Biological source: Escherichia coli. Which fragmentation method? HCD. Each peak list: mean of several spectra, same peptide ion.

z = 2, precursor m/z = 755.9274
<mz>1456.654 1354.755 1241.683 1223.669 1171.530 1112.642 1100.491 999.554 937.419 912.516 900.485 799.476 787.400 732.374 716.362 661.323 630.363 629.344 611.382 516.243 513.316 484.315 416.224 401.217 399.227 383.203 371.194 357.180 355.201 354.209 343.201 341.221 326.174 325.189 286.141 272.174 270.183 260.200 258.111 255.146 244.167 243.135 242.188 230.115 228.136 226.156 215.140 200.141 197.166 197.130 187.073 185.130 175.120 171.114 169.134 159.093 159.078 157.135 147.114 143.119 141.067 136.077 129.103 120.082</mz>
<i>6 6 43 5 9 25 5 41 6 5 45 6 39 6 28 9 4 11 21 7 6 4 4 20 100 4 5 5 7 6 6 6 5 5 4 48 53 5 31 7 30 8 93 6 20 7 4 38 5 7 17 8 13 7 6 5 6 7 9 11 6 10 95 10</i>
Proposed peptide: [+57.0215]-VLEIVLASLDEPR
Certainty: 99%
Modifications: carbamidomethylation on the N-terminus
Molecular formula: C67H115N17O22
Calculated monoisotopic mass: 1509.8403 Da
Backbone bonds with an ion: 10 of 12
From protein: Catabolite repressor/activator (cra, P0ACP1)
Position in protein: 300-312
Order not fixed by the main ion series: V1-L2, S8-L9
Peak assignments: 129.103 -> a1; 141.067 -> internal-AS-H2O; 157.135 -> internal-LA-CO; 159.078 -> internal-AS; 175.120 -> y1; 185.130 -> internal-LA; 215.140 -> internal-LE-CO; 242.188 -> a2; 243.135 -> internal-LE; 255.146 -> y2-NH3; 270.183 -> b2; 272.174 -> y2; 383.203 -> y3-H2O; 399.227 -> b3; 401.217 -> y3; 516.243 -> y4; 611.382 -> b5; 716.362 -> y6; 787.400 -> y7; 900.485 -> y8; 999.554 -> y9; 1112.642 -> y10; 1223.669 -> y11-H2O; 1241.683 -> y11